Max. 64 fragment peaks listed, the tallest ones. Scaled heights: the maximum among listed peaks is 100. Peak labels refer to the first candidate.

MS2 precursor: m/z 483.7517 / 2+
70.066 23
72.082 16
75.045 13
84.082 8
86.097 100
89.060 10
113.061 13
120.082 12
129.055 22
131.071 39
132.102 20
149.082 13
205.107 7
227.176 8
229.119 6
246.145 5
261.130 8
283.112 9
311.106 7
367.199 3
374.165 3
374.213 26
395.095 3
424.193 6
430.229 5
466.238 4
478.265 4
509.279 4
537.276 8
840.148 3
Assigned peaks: 132.102: y1 | 246.145: y2 | 430.229: y4 | 227.176: b2 | 374.213: b3 | 537.276: b4 | 229.119: y2-NH3 | 509.279: a4 | 261.130: LM[Oxidation] internal | 283.112: M[Oxidation]Y-CO internal | 311.106: M[Oxidation]Y internal | 424.193: LM[Oxidation]Y internal | 70.066: imm(P) | 86.097: imm(L/I)
Top hit: ILM[Oxidation]YPSNI
ID confidence: 99%
Error: -0.4 ppm; Cleavages seen: 5 of 7; Protein match: 60S ribosomal protein L35ae, putative (PF3D7_1142600, Q8IHT9); Protein positions: 133-140; Taxon: Plasmodium falciparum; Measured neutral mass: 965.489 Da

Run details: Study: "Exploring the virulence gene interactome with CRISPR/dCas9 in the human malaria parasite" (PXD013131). Organism: Plasmodium falciparum 3D7. Proteins were proteolysed with trypsin. Instrument and fragmentation method: Q Exactive HF-X, HCD.